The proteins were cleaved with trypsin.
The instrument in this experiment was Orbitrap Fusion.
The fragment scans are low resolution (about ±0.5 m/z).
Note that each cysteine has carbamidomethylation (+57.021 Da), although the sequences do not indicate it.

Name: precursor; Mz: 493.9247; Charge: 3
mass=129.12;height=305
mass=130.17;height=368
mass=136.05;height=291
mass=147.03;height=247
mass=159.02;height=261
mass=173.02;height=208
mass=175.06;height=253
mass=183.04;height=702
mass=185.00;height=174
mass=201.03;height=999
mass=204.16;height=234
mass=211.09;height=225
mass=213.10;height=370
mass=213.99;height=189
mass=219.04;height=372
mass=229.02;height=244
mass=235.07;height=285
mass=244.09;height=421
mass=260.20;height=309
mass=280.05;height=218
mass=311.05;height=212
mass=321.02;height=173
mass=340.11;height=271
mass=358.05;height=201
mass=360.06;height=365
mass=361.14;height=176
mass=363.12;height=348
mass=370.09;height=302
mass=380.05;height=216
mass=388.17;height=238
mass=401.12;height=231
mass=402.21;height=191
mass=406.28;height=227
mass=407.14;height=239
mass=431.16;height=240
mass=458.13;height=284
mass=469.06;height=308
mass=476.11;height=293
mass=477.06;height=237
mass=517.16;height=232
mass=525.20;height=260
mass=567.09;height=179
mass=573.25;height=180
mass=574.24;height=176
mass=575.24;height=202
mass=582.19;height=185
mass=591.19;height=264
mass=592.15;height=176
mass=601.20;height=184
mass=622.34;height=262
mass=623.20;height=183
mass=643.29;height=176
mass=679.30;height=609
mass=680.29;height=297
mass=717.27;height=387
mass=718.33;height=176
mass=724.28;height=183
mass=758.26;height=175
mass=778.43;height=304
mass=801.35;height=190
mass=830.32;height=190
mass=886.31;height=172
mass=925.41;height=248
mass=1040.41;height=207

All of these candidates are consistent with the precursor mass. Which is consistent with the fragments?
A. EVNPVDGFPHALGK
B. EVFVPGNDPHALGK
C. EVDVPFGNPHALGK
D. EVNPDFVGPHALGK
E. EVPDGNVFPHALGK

It's D: EVNPDFVGPHALGK. Matched b and y ions: 9 for A, 8 for B, 8 for C, 14 for D and 8 for E.

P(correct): 99%
Peak labels:
* 147.03 = y1+
* 204.16 = y2+
* 159.02 = y3++
* 388.17 = y4+
* 525.20 = y5+
* 622.34 = y6+
* 679.30 = y7+
* 340.11 = y7++
* 778.43 = y8+
* 260.20 = y8+++
* 925.41 = y9+
* 1040.41 = y10+
* 380.05 = y11+++
* 229.02 = b2+
* 801.35 = b7+
* 401.12 = b7++
* 582.19 = b11++
* 129.12 = y1-H2O+
* 370.09 = y4-H2O+
* 211.09 = b2-H2O+
* 573.25 = b11-H2O++
* 201.03 = a2+
* 680.29 = y7+ iso1